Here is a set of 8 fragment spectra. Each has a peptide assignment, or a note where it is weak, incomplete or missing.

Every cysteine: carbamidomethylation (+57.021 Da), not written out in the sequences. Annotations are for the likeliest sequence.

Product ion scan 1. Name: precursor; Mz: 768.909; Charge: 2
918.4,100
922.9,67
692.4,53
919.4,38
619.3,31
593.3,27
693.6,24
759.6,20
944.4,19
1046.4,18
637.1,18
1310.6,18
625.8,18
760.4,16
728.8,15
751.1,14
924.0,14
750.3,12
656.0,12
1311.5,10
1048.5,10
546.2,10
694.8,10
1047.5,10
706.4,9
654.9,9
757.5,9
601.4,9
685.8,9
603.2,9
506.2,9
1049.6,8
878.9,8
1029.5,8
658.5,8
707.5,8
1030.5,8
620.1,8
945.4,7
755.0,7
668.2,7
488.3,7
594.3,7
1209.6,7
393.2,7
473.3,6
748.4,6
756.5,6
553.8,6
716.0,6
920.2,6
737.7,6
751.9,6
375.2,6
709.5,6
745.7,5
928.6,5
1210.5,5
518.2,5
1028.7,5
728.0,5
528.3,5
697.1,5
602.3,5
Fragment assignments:
593.3,y_4
706.4,y_5 +L
918.4,y_7 +PD
1046.4,y_8 +Q
1209.6,y_9 +Y
1310.6,y_10 +T
656.0,y_10^2+
619.3,b_5
944.4,b_8 +PDL
1029.5,y_8-NH3
473.3,b_4-H2O
601.4,b_5-H2O
759.6,parent-H2O^2+
594.3,y_4 isotope
620.1,b_5 isotope
919.4,y_7 isotope
945.4,b_8 isotope
1047.5,y_8 isotope
1210.5,y_9 isotope
1311.5,y_10 isotope
What it could be: {"LITYQPDLPYWK": "almost certain, 99%"}
PTMs: none
Cleavages seen: 6 of 11
Protein: Amine oxidase domain-containing protein (KP509_30G040400, A0A8T2R1R6)

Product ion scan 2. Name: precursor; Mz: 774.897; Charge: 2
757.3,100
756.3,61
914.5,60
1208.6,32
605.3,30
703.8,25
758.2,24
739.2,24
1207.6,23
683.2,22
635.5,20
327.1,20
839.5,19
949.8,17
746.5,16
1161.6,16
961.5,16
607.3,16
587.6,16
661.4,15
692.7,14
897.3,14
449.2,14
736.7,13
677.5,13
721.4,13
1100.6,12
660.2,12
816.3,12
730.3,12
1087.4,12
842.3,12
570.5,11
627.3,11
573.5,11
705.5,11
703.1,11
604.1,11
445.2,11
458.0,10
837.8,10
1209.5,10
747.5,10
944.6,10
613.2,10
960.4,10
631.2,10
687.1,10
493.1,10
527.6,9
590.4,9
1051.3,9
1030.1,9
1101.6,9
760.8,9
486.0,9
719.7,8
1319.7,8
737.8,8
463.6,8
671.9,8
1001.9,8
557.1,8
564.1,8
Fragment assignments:
605.3,y_5
914.5,y_8 +PLV
458.0,y_8^2+
1100.6,y_9 +W
449.2,b_4
635.5,b_5 +W
944.6,b_8 +PLV
607.3,a_5
1101.6,y_9 isotope
What it could be: {"ADVYWPLVMDIAR": "highly likely, 90%"}
PTMs: none
Cleavages seen: 3 of 12
Protein: tyrosine--tRNA ligase (KP509_30G066700, A0A8T2R4B9)

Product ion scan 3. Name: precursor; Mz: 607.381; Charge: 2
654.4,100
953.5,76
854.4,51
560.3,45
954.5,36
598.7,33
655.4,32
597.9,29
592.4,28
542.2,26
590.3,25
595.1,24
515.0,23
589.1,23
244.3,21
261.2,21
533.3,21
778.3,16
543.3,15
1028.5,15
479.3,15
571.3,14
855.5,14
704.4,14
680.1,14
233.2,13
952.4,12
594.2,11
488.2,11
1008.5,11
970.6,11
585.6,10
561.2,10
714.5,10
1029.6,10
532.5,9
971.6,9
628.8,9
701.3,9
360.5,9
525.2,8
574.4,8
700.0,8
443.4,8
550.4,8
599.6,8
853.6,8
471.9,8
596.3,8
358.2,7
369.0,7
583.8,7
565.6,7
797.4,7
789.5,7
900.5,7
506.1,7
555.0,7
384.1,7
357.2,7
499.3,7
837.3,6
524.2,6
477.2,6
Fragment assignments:
244.3,y_2 +PK
357.2,y_3 +I
654.4,y_6 +PSL
854.4,y_8 +SL
953.5,y_9 +V
261.2,b_2 +FI
560.3,b_5 +VSL
970.6,b_9
542.2,b_5-H2O
233.2,a_2
598.7,parent-H2O^2+
561.2,b_5 isotope
655.4,y_6 isotope
855.5,y_8 isotope
954.5,y_9 isotope
What it could be: {"FIVSLPSLIPK": "almost certain, 99%"}
PTMs: none
Cleavages seen: 5 of 10
Protein: 4-coumarate--CoA ligase (KP509_25G005600, A0A8T2RMJ8)

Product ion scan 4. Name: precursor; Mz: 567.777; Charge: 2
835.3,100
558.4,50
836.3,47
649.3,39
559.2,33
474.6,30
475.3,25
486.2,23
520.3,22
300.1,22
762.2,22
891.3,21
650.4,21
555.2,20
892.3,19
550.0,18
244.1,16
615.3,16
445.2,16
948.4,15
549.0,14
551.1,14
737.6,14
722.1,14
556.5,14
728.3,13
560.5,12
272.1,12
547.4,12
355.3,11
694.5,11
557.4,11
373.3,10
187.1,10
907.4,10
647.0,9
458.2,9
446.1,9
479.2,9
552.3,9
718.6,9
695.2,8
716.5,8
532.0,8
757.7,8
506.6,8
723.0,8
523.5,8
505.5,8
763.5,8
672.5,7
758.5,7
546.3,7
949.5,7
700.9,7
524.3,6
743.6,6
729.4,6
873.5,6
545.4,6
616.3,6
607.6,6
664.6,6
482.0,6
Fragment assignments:
244.1,y_2 +PK
373.3,y_3 +E
520.3,y_4 +F
649.3,y_5 +E
835.3,y_6 +W
948.4,y_7 +L
474.6,y_7^2+
187.1,b_2 +DA
300.1,b_3 +L
486.2,b_4 +W
615.3,b_5 +E
762.2,b_6 +F
891.3,b_7 +E
272.1,a_3
458.2,a_4
558.4,parent-H2O^2+
616.3,b_5 isotope
650.4,y_5 isotope
836.3,y_6 isotope
949.5,y_7 isotope
What it could be: {"DALWEFEPK": "almost certain, 99%"}
PTMs: none
Cleavages seen: 6 of 8
Protein: V-type proton ATPase catalytic subunit A (KP509_37G042600, A0A8T2Q8K7)

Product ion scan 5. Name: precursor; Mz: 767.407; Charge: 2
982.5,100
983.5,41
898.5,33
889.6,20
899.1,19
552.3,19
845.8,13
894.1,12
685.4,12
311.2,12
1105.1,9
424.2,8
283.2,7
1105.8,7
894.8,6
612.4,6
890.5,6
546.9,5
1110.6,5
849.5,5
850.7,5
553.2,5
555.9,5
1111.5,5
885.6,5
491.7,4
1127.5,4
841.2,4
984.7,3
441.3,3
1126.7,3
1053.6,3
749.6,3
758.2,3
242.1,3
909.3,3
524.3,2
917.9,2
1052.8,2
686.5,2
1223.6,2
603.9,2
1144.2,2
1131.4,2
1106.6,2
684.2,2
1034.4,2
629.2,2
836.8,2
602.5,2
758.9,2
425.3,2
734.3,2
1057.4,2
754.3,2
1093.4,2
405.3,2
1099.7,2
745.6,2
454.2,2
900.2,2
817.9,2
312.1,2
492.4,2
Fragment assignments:
685.4,y_7
885.6,y_9 +LS
982.5,y_10 +P
491.7,y_10^2+
1110.6,y_11 +Q
555.9,y_11^2+
1223.6,y_12 +L
612.4,y_12^2+
311.2,b_2 +FY
424.2,b_3 +L
552.3,b_4 +Q
849.5,b_7 +PLS
283.2,a_2
524.3,a_4
425.3,b_3 isotope
553.2,b_4 isotope
686.5,y_7 isotope
983.5,y_10 isotope
1111.5,y_11 isotope
What it could be: {"FYLQPLSPAEAAAR": "highly likely, 90%"}
PTMs: none
Cleavages seen: 5 of 13
Protein: Photosystem II subunit Q-2 (KP509_07G029100, A0A8T2UFL2)

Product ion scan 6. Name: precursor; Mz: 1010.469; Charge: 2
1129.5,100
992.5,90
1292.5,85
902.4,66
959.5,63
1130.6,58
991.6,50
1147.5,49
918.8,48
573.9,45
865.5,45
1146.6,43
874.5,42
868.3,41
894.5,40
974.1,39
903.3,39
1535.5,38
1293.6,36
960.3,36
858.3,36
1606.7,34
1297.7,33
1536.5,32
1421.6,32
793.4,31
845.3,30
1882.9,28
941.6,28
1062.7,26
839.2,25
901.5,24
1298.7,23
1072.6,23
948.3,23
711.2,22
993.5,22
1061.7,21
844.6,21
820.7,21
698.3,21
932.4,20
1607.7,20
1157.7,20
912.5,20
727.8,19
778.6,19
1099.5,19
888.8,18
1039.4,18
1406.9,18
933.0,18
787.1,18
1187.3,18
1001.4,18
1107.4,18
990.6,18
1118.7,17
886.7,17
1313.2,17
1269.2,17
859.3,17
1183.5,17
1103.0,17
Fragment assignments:
698.3,y_6
845.3,y_7 +F
959.5,y_8 +N
1072.6,y_9 +L
1129.5,y_10 +G
1292.5,y_11 +Y
1421.6,y_12 +E
1535.5,y_13 +N
1606.7,y_14 +A
948.3,b_9
711.2,b_7-NH3
1001.4,parent-H2O^2+
960.3,y_8 isotope
1130.6,y_10 isotope
1293.6,y_11 isotope
1536.5,y_13 isotope
1607.7,y_14 isotope
What it could be: {"GQDLANEYGLNFYETSAK": "almost certain, 99%"}
PTMs: none
Cleavages seen: 9 of 17
Protein: Uncharacterized protein (KP509_28G011900, A0A8T2RAS2)

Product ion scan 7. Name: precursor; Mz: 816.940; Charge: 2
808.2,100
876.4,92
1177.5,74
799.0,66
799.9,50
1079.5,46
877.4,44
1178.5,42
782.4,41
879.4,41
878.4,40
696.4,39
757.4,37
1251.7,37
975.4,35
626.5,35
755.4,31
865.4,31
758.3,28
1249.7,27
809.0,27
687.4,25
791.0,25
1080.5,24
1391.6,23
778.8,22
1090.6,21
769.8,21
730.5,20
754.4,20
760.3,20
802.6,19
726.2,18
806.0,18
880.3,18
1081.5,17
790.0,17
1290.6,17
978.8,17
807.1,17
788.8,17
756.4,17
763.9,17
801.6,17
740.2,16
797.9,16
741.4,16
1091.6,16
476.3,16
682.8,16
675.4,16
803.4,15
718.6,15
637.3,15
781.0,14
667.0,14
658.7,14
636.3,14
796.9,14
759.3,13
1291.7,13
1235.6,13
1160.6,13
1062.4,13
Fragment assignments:
636.3,y_5
865.4,y_7 +ND
1079.5,y_9 +TI
1249.7,y_11 +GI
1160.6,b_11
637.3,b_7-H2O
808.2,parent-H2O^2+
1080.5,y_9 isotope
What it could be: {"ANVVGITINDYQVAR": "highly likely, 90%"}
PTMs: none
Cleavages seen: 5 of 14

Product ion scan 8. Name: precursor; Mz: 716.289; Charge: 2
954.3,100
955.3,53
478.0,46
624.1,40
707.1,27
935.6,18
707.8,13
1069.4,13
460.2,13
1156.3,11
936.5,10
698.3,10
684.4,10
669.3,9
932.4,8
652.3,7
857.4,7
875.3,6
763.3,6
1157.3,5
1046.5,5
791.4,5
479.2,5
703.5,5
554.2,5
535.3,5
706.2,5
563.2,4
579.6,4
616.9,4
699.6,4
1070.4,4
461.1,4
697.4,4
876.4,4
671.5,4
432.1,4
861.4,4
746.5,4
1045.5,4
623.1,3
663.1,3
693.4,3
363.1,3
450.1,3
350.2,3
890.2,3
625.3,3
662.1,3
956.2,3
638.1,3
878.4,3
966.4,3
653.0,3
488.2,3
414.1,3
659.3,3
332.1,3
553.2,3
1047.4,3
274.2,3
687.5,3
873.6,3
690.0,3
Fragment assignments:
554.2,y_4
669.3,y_5 +D
857.4,y_7 +GM
954.3,y_8 +P
1069.4,y_9 +D
363.1,b_4
763.3,b_8
878.4,b_9 +D
460.2,b_5-H2O
450.1,a_5
478.0,b_5 or y_8^2+
1156.3,b_11 or y_10
707.1,parent-H2O^2+
461.1,b_5-H2O isotope
955.3,y_8 isotope
1070.4,y_9 isotope
What it could be: {"AGFSDPGMDMM(+15.99)TR": "about even, 50%", "AGFSDPGMDM(+15.99)MTR": "about even, 45%"}
Localization is not certain.
Protein: Thioredoxin-like fold domain-containing protein (KP509_19G031900, A0A8T2SKX8)

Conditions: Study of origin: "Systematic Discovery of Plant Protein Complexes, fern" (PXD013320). Taxon: Ceratopteris richardii. The digest was prepared with trypsin. Acquisition was done on Orbitrap Fusion. Expect fragment mass errors of up to 0.5 m/z.